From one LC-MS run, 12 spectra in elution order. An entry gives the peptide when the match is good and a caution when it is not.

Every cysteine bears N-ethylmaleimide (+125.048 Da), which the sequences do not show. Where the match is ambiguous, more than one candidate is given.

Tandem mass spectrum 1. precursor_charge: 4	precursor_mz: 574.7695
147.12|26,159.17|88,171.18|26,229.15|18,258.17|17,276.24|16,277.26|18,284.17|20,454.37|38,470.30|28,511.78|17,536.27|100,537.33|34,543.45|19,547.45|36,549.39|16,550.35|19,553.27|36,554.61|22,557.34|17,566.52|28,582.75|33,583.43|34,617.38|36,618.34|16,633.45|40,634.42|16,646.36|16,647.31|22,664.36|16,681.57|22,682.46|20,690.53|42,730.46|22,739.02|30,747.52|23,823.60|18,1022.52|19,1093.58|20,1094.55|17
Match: [Acetyl]-KLGEM[Oxidation]WNNTAADDKQPYEK
Probability: 90%
Modified residues: acetylation on the N-terminus and oxidation on M5
Chemical formula: C99H150N26O35S
Calculated mass: 2295.0478 Da
Observed mass: 2295.049 Da
Annotated peaks:
536.27 y4
159.17 immonium W
690.53 y12^2+
633.45 y11^2+
454.37 y7^2+
547.45 y9^2+
617.38 b5
537.33 y4 13C
582.75 y10^2+
470.30 b4
171.18 b1
147.12 y1
747.52 y13^2+
681.57 y12-H2O^2+
647.31 y5-NH3
1093.58 y9
284.17 b2
1022.52 y8
258.17 y2-H2O
511.78 y8^2+
1094.55 y9 13C
276.24 y2
664.36 y5
618.34 b5 13C
646.36 y5-H2O

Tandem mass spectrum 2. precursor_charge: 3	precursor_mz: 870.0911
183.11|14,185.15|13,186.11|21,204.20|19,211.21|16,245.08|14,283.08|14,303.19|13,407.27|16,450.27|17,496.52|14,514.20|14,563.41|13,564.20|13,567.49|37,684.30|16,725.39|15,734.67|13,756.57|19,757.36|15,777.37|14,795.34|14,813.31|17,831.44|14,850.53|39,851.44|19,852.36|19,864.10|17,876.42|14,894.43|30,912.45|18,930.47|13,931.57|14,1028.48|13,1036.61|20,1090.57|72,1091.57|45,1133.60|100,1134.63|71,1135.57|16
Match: [Acetyl]-YGGPPPDSVYSGQQPSVGTEIFVGK
Probability: 25%
Other possibilities: other, 75%
Observed mass: 2607.251 Da
Annotated peaks:
1133.60 y11
1134.63 y11 13C
850.53 y8
567.49 y11^2+
894.43 b9-H2O
186.11 y2-H2O
1036.61 y10
204.20 y2
851.44 y8 13C
912.45 b9
450.27 y4
813.31 b8
864.10 prec-H2O^3+
245.08 b2-H2O
931.57 y9-H2O
514.20 b5
795.34 b8-H2O
303.19 y3
563.41 y5

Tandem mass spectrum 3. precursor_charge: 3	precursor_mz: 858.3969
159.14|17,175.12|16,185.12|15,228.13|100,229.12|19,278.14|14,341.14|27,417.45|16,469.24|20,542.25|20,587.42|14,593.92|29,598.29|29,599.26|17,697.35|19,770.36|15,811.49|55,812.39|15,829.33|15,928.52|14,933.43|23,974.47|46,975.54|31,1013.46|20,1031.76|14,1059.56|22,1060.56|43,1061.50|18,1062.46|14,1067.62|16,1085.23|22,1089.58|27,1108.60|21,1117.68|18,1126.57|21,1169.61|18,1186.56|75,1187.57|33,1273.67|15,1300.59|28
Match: [Acetyl]-ANIVAYHDSIM[Oxidation]NPDYNVEFFR
Probability: 60%
Other possibilities: other, 40%
Observed mass: 2572.169 Da
Annotated peaks:
228.13 b2
1186.56 y9
811.49 y6 or b7
974.47 y7
1187.57 y9 13C
975.54 y7 13C
593.92 y9^2+
598.29 y4
1300.59 y10
1089.58 y8
341.14 b3
1126.57 b10
469.24 y3
1013.46 b9
697.35 y5
1169.61 y9-NH3
175.12 y1
1067.62 y17^2+
1273.67 b11
1031.76 y16^2+

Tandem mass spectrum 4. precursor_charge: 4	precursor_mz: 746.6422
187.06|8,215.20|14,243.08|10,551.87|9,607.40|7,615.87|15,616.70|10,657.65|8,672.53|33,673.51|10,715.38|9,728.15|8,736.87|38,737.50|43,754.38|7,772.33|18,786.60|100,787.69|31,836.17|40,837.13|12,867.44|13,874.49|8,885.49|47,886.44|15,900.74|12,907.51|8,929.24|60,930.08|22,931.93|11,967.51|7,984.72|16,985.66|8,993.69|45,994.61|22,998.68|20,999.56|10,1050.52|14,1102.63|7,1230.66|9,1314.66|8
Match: [Acetyl]-IKEETEIIEGEVVEIQIDRPATGTGSK
Probability: 30%
Other possibilities: other, 70%
Observed mass: 2982.540 Da
Annotated peaks:
786.60 y15^2+
929.24 y18^2+
885.49 b7
993.69 y19^2+
836.17 y16^2+
736.87 y14^2+
672.53 y13^2+
772.33 b6
984.72 y19-H2O^2+
886.44 b7 13C
615.87 y12^2+
1050.52 y20^2+
867.44 b7-H2O
900.74 y17^2+
1230.66 y12
551.87 y11^2+ or y16-H2O^3+
657.65 b11^2+
728.15 y14-H2O^2+
874.49 y9
1102.63 y11
754.38 b6-H2O

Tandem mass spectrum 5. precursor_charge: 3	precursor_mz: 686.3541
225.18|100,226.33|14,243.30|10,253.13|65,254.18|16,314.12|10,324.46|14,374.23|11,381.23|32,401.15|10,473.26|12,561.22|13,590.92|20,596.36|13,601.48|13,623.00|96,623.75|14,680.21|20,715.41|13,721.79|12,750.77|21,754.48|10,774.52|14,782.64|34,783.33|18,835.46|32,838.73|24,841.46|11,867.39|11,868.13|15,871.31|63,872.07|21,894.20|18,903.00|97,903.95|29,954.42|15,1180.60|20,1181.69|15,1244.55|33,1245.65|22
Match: [Delta:H(2)C(2)]-ILAGLGFDPEM[Oxidation]QNRPTQK
Probability: 80%
Other possibilities: other, 20%
Observed mass: 2056.040 Da
Annotated peaks:
225.18 a2
903.00 y16^2+
623.00 y10^2+
253.13 b2
871.31 y7
782.64 y13^2+
1244.55 y10
381.23 b4
838.73 y14^2+
1245.65 y10 13C
473.26 y4
841.46 b15^2+
867.39 y15^2+

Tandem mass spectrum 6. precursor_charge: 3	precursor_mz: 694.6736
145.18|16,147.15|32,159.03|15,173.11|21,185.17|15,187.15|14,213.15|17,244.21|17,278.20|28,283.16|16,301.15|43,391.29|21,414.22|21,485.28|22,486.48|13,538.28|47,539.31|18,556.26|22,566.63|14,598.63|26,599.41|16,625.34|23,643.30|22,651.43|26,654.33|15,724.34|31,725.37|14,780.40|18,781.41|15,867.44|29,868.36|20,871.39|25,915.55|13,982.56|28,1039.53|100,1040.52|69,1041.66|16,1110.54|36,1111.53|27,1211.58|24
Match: N[Deamidated]GQLAASVETAGDSELFLMK
Probability: 95%
Modified residues: deamidation on N1
Chemical formula: C89H144N22O33S
Calculated mass: 2080.9987 Da
Observed mass: 2080.999 Da
Annotated peaks:
1039.53 y9
1040.52 y9 13C
538.28 y4
301.15 b3
1110.54 y10
147.15 y1
724.34 b8-H2O
867.44 y7
982.56 y8
278.20 y2
1111.53 y10 13C
651.43 y5
871.39 b9
1211.58 y11
625.34 b7-H2O
556.26 b6
643.30 b7
485.28 b5
173.11 b2
391.29 y3
414.22 b4
868.36 y7 13C
780.40 y6
283.16 b3-H2O

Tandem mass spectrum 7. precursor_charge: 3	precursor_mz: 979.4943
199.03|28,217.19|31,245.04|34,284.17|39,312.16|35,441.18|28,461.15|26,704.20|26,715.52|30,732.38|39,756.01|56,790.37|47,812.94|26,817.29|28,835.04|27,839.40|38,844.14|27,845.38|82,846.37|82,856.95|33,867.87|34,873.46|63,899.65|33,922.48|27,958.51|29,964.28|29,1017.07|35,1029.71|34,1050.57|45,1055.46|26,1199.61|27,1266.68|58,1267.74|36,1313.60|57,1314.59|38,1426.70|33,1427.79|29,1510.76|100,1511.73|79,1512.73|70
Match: [Delta:H(2)C(2)]-DGIEPGHIPGTVNIPFTDFLSQEGLEK
Probability: 25%
Other possibilities: other, 75%
Observed mass: 2935.461 Da
Annotated peaks:
1510.76 y13
845.38 b8
1511.73 y13 13C
1266.68 y11
1313.60 b13 or y24^2+
756.01 y13^2+
790.37 y7
1050.57 y9
284.17 a3
732.38 b7
1267.74 y11 13C
312.16 b3
1426.70 b14
1427.79 b14 13C
199.03 b2
441.18 b4
1199.61 b12

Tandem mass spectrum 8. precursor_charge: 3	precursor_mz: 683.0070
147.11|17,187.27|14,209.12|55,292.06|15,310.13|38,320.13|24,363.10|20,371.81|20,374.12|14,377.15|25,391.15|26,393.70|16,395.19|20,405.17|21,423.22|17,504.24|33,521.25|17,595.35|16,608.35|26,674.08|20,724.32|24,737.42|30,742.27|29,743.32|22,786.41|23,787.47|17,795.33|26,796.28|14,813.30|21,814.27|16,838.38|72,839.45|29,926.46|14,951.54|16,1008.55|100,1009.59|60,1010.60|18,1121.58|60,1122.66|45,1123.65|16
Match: EGTIGDM[Oxidation]AILGITESFQVK with a sodium ion in place of a proton (+21.982 Da); the site is not settled
Probability: 90%
Organism: Homo sapiens
Observed mass: 2045.999 Da
Annotated peaks:
1008.55 y9
838.38 y7
1009.59 y9 13C
1121.58 y10
209.12 b2
1122.66 y10 13C
310.13 b3
737.42 y6
742.27 b7
839.45 y7 13C
608.35 y5
795.33 b8-H2O
724.32 b7-H2O
813.30 b8
405.17 b4-H2O
395.19 a4
371.81 b7^2+
423.22 b4
521.25 y4
147.11 y1
595.35 b6
951.54 y8
292.06 b3-H2O
374.12 y3
796.28 b8-H2O 13C
926.46 b9

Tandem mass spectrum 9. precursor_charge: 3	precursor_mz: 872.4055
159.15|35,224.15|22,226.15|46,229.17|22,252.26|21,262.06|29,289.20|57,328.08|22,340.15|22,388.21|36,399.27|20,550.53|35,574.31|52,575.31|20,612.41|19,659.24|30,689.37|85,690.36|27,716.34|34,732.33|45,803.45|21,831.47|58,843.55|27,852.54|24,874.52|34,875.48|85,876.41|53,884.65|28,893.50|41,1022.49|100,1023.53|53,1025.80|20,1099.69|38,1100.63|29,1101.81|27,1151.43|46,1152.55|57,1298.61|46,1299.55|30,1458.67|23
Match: [Acetyl]-VKEFGIDPQNM[Oxidation]FEFWDWVGGR
Probability: 75%
Other possibilities: other, 25%
Observed mass: 2614.195 Da
Annotated peaks:
1022.49 y8
875.48 y7
689.37 y6
831.47 b7
289.20 y3
1152.55 b10-H2O
1023.53 y8 13C
876.41 y7 13C
574.31 y5
1151.43 y9
1298.61 y10
388.21 y4
159.15 immonium W
716.34 b6
1299.55 y10 13C
659.24 b11^2+
690.36 y6 13C
803.45 a7
252.26 b2-H2O
399.27 b3
575.31 y5 13C

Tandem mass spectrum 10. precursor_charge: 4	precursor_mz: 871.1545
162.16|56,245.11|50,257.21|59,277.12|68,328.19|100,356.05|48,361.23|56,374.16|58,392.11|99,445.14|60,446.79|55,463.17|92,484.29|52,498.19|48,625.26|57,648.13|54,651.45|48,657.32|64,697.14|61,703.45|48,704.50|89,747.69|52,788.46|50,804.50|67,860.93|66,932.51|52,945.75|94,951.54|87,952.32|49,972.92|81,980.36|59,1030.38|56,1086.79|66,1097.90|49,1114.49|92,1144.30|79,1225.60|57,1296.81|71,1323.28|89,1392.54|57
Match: [Acetyl]-FSDAGQPM[Oxidation]SFVLEFHFEPNEYFTNEVLTK
Probability: 40%
Other possibilities: other, 60%
Observed mass: 3480.589 Da
Annotated peaks:
392.11 b3
945.75 y23^3+
463.17 b4
1114.49 y9
951.54 y8
277.12 b2
804.50 y7
445.14 b4-H2O
374.16 b3-H2O
1225.60 b11
162.16 a1
361.23 y3
648.13 b6
703.45 y6

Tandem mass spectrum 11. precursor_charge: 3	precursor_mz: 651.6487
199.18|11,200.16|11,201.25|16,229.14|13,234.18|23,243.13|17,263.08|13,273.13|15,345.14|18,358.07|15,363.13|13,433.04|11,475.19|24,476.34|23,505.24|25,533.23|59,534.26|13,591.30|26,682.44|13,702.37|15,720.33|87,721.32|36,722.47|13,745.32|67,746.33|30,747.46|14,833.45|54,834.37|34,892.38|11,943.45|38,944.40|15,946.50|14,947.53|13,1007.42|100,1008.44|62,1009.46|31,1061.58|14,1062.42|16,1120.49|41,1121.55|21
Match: HLM[Oxidation]LPDFDLLEDIESK with a sodium ion in place of a proton (+21.982 Da) (unlocalised)
Probability: 90%
Organism: Homo sapiens
Observed mass: 1951.924 Da
Annotated peaks:
1007.42 b8
720.33 y6
745.32 b6
1008.44 b8 13C
833.45 y7
1120.49 b9
721.32 y6 13C
834.37 y7 13C
746.33 b6 13C
591.30 y5
234.18 y2
1121.55 b9 13C
345.14 y3-H2O
702.37 y6-H2O
1061.58 y9
946.50 y8
363.13 y3
892.38 b7

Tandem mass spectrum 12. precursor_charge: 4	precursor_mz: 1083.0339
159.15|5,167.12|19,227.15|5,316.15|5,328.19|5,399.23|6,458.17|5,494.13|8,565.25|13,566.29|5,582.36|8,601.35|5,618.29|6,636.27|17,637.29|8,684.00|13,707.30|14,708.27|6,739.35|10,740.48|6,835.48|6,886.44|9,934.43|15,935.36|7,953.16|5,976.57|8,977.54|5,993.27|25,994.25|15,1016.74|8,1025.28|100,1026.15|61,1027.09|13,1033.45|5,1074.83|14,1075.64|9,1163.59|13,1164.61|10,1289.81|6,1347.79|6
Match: GSTPEAAAQVVQWVSFADSDIVPPASTWVFPTLGIM[Oxidation]HHNK + a sodium ion in place of a proton (+21.982 Da) (site open)
Probability: 40%
Other possibilities: other, 60%
Observed mass: 4328.106 Da
Annotated peaks:
1025.28 y18^2+
636.27 b7
934.43 b10
1074.83 y19^2+
707.30 b8
565.25 b6
1163.59 y10
1164.61 y10 13C
494.13 b5
582.36 y10^2+
637.29 b7 13C
976.57 y17^2+
935.36 b10 13C
618.29 b7-H2O
1289.81 y23^2+
1347.79 b13
708.27 b8 13C
1033.45 b11
159.15 immonium W
566.29 b6 13C

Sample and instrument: The study's record names Homo sapiens and Mus musculus. The study asks whether disrupting selenocysteine metabolism upstream of GPX4 drives oxidative cell death, measuring protein S-cysteinylation. PSTK-knockout human HT-1080 cells and Txnrd1-knockout mouse Pfa1 cells were treated with or without buthionine sulfoximine to deplete glutathione, in the presence of liproxstatin-1, and cysteinylated, NEM-capped and unmodified cysteines were quantified in the same run. Experimental condition: extract: in-gel tryptic digest. Peptides were generated by digestion with trypsin. Precursors were fragmented using HCD; instrument: Orbitrap Fusion Lumos. Fragment m/z values are accurate only to about 0.5.